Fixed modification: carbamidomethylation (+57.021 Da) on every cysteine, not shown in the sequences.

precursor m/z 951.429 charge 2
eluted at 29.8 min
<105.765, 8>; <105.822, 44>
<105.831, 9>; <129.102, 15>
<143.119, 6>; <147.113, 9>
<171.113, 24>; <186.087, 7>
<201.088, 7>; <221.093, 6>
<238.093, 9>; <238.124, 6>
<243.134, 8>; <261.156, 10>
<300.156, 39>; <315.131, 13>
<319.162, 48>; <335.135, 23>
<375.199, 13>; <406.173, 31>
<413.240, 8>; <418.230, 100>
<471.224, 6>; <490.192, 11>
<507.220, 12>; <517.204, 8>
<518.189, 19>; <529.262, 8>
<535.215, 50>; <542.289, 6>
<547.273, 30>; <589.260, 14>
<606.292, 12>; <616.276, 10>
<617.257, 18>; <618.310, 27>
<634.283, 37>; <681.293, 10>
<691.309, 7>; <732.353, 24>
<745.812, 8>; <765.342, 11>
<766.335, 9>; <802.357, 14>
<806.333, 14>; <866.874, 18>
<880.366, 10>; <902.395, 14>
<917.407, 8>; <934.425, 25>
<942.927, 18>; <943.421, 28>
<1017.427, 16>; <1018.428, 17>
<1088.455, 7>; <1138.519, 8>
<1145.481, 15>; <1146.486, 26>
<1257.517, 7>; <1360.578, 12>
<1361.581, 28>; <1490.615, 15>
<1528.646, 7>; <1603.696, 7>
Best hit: VAELESQGAHDSSSENNK, 99%
Calculated monoisotopic mass: 1900.8399 Da; Matched intensity: 20%; Bond coverage: 12 of 17; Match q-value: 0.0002; Protein match: Homer scaffold protein 3 (HOMER3, A0A8V1AA25); Taxon: Gallus gallus; Precursor neutral mass: 1900.843 Da; Order not fixed by the main ion series: V1-A2, S6-Q7, S12-E15
Matched peaks: 129.102: y1-H2O | 143.119: a2 | 147.113: y1 | 171.113: b2 | 261.156: y2 | 300.156: b3 | 375.199: y3 | 413.240: b4 | 542.289: b5 | 765.342: y7 | 880.366: y8 | 1017.427: y9 | 1018.428: y9 M+1 | 1088.455: y10 | 1145.481: y11 | 1360.578: y13

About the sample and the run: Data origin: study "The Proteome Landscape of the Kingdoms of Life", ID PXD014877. Sample details: organism: Gallus gallus; fraction: high-pH fraction 7. Proteolysis: trypsin. Tandem mass spectra were obtained on Q Exactive by means of HCD fragmentation.